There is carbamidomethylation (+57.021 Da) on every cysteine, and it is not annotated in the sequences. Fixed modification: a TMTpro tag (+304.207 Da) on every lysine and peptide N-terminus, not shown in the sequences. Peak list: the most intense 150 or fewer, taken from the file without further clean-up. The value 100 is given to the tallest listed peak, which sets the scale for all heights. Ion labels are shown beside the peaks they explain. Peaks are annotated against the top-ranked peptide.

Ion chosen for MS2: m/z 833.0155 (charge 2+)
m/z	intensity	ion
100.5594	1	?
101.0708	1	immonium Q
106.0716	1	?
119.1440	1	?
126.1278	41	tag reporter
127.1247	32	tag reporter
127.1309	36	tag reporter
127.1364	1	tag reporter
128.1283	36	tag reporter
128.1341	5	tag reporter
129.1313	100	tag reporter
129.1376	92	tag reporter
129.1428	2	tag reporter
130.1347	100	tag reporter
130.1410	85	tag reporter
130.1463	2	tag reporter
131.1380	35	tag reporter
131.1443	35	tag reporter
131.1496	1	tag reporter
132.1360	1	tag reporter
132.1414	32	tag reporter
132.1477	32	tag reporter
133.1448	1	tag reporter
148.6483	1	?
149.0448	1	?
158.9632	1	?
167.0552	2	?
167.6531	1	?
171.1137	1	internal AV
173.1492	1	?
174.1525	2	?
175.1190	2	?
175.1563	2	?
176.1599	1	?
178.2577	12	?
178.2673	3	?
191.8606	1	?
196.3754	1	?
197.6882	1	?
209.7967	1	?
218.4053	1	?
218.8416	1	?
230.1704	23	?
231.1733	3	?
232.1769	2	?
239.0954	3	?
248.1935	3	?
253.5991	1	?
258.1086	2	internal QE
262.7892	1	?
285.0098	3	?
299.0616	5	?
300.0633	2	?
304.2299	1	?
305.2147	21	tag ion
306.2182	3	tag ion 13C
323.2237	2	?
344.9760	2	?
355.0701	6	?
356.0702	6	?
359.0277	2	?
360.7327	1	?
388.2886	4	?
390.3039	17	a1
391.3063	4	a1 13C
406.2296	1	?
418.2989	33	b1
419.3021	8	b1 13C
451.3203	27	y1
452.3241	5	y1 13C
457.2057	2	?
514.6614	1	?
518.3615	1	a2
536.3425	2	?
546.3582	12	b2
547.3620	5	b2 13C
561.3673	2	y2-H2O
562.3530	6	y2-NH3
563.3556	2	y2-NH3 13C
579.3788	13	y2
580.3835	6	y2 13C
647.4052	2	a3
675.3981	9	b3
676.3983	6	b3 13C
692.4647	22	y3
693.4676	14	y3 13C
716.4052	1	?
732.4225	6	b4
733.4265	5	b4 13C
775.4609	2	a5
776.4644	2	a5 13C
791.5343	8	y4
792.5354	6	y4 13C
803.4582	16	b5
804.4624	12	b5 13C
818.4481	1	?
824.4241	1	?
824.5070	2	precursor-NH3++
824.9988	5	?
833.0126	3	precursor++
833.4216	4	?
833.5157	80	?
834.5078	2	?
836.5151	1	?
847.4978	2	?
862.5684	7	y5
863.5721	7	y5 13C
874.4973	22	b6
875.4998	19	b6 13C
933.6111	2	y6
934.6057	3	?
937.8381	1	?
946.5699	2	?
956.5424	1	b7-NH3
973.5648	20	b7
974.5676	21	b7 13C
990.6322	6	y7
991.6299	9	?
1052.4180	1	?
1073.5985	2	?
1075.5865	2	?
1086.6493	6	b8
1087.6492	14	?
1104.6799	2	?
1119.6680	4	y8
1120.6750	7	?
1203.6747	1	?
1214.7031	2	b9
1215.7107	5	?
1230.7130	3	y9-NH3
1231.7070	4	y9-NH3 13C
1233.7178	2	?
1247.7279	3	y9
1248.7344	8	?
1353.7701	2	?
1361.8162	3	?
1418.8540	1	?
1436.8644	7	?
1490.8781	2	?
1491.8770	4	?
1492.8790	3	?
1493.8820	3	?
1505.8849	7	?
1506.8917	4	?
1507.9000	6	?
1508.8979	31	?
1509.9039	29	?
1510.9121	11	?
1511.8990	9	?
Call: IQEGAAVLQK
Conf.: near certain
Other contenders: nothing close
Modifications: only the fixed ones
Chemical formula: C62[13C]14H131N15[15N]4O21
Precursor mass error: +2.8 ppm
Explained intensity: 73%
Cleavages seen: 9 of 9
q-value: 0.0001
Source protein: ADP-ribosylation factor 4 (Arf4, P61750)
Residues: 100-109
Protein's organism: Mus musculus
Order not shown by the fragments: none

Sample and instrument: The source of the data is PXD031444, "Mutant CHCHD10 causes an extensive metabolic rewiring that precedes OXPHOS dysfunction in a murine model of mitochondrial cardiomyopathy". Sample: Mus musculus. The enzyme used for digestion was trypsin. Peptides were fragmented with HCD and the spectra were recorded on Orbitrap Fusion Lumos.